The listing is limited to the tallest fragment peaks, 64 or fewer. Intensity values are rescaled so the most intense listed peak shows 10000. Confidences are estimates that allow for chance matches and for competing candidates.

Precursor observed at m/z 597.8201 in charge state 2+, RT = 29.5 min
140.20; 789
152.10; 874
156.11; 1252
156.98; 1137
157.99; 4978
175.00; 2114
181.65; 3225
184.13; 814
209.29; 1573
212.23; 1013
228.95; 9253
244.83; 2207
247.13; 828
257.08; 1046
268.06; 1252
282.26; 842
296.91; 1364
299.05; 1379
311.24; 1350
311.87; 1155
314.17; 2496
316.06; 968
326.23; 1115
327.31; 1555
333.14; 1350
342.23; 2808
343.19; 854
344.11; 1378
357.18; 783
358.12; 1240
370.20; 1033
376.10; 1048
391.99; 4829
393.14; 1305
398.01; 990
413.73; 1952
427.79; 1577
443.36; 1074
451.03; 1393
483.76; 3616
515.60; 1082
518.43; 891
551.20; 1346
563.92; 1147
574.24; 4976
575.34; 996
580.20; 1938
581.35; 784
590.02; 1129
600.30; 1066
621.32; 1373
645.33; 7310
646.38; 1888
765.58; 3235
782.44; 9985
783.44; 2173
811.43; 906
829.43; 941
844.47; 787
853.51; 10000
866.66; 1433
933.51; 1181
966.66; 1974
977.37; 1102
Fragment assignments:
mz,ion
157.99,b1
175.00,y1
228.95,b2
314.17,a3
316.06,y3-NH3
333.14,y3
342.23,b3
391.99,y7^2
483.76,y9^2
574.24,y5
575.34,y5 M+1
621.32,b6
645.33,y6
646.38,y6 M+1
782.44,y7
783.44,y7 M+1
844.47,b8-H2O
853.51,y8
966.66,y9
Peptide candidates: {"[Carbamyl]-NALAHALQSAR": "85%"}
Mods: carbamylation on the N-terminus
Theoretical neutral mass: 1193.6265 Da
Share of listed intensity explained: 56%
Backbone bonds with an ion: 8 of 10
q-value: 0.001
Neutral mass: 1193.626 Da
Order not shown by the fragments: L7-Q8, S9-A10

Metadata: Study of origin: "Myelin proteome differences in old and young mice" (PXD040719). Origin (species): Mus musculus. Experimental condition: strain: C57BL/6J; material: sciatic nerve myelin fraction (pooled nerves); extract: myelin isolated by sucrose gradient ultracentrifugation. Protein cleavage by trypsin. For these measurements the instrument was Orbitrap Fusion Lumos and fragmentation was done by HCD. Fragment m/z values are accurate only to about 0.5.